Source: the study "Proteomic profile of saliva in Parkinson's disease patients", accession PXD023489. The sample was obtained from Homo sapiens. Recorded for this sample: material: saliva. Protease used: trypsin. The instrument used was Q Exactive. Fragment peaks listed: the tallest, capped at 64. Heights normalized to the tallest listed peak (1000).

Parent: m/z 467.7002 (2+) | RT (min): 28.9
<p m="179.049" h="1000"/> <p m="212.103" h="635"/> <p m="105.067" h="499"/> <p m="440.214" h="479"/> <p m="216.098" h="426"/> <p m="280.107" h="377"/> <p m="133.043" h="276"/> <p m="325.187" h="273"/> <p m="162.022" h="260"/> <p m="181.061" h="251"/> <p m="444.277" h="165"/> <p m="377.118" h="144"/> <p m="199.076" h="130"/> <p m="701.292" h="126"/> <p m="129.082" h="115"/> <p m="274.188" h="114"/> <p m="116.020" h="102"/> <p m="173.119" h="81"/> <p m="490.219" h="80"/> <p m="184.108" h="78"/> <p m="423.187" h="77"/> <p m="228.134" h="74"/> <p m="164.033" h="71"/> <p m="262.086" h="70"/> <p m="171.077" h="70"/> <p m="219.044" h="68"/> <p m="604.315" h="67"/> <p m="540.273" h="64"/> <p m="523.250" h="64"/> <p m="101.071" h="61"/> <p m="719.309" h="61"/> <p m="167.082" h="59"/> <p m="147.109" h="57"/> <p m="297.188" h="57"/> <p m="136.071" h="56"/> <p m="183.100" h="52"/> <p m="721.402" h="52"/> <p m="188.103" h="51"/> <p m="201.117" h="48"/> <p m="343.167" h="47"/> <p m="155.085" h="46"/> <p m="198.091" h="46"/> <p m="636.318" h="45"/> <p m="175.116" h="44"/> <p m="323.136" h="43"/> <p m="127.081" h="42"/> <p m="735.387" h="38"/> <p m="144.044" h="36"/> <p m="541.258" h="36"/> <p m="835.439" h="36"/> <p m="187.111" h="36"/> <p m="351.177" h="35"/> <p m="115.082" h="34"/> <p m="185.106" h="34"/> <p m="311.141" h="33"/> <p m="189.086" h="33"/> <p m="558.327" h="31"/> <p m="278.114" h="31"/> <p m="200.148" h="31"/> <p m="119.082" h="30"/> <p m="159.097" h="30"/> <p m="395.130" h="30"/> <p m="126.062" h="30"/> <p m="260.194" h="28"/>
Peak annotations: -
Match: no peptide assigned